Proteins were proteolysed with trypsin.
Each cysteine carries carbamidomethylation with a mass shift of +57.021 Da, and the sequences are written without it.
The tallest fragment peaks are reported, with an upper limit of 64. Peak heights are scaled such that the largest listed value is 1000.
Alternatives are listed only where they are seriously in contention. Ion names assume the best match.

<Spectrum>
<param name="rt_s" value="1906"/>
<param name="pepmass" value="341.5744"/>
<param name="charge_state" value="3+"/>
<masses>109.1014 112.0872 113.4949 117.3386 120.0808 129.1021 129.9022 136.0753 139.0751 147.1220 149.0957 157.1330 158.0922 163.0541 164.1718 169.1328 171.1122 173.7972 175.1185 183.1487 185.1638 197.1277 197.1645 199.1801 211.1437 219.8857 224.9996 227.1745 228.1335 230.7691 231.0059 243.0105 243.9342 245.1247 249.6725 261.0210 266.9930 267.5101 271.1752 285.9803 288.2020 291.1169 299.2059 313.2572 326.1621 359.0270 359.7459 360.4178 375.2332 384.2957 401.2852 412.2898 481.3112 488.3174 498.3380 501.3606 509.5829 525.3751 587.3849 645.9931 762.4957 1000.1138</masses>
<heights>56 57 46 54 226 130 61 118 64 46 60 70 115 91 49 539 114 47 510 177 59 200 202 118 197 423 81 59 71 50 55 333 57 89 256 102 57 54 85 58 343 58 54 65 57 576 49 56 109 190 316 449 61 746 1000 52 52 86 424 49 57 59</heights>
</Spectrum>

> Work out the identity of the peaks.
R-NH3 immonium 112.0872; y1-NH3 158.0922; y1 175.1185; b2-NH3 211.1437; y4^2 249.6725; y2-NH3 271.1752; y2 288.2020; b3 299.2059; b7-NH3^2 359.7459; a4 384.2957; y3 401.2852; b4 412.2898; y4-NH3 481.3112; y4 498.3380; b5 525.3751

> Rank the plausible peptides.
KVAIIPILR
Certainty: 99%

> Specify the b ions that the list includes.
b3, b4 and b5.

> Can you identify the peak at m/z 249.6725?
Ion: y4^2. m/z: 249.6725. Corresponds to the last 4 residues (PILR), charge 2+.

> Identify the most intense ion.
The ion y4 accounts for m/z 498.3380: the last 4 residues (PILR), charge 1+.

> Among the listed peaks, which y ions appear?
y1, y2, y3 and y4.